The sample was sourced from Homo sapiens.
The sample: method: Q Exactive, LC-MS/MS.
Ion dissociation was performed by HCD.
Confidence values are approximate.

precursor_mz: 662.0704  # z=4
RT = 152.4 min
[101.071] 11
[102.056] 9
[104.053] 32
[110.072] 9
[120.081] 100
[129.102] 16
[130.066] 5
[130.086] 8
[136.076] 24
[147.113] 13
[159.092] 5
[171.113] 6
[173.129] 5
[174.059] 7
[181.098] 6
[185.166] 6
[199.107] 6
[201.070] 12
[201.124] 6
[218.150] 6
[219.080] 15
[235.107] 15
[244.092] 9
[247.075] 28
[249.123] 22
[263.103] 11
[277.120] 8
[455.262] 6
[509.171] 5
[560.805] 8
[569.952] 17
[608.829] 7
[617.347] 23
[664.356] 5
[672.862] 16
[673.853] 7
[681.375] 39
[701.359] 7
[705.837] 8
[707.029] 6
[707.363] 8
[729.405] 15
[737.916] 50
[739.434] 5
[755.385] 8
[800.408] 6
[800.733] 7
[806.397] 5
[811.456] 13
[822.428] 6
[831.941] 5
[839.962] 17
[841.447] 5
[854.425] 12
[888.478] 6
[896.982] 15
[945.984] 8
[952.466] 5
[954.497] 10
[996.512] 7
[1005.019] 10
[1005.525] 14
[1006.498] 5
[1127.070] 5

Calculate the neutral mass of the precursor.
Neutral mass = 4 × (m/z − 1.00728) = 2644.252 Da.

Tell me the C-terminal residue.
N = asparagine.

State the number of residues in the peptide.
Peptide length = 22 residues.

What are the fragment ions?
m/z 560.81: y9^2
m/z 617.35: y10^2 +L
m/z 681.38: y11^2 +Q
m/z 737.92: y12^2 +L
m/z 811.46: y13^2 +F
m/z 839.96: y14^2 +G
m/z 896.98: y15^2 +N
m/z 954.50: y16^2 +D
m/z 1005.02: y17^2 +T
m/z 800.41: y20^3 +FDQ
m/z 247.08: b2 +MD
m/z 509.17: b4 +FD
m/z 244.09: y2-H2O
m/z 608.83: y10-NH3^2
m/z 672.86: y11-NH3^2
m/z 729.41: y12-NH3^2
m/z 888.48: y15-NH3^2
m/z 945.98: y16-NH3^2
m/z 996.51: y17-NH3^2
m/z 219.08: a2
m/z 235.11: internal DF-CO
m/z 263.10: internal DF
m/z 101.07: Imm-Q
m/z 102.06: Imm-E
m/z 104.05: Imm-M
m/z 110.07: Imm-H
m/z 120.08: Imm-F
m/z 1005.53: y17^2 isotope

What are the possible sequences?
1. MDFDQTDNGFLQLNHVRVPREN (99%)

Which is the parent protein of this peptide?
Peroxisomal acyl-coenzyme A oxidase 2 (ACOX2, Q99424), residues 245 to 266.

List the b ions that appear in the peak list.
b2 and b4.

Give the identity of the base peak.
m/z: 120.081 | Ion: Imm-F | Description: the immonium ion of phenylalanine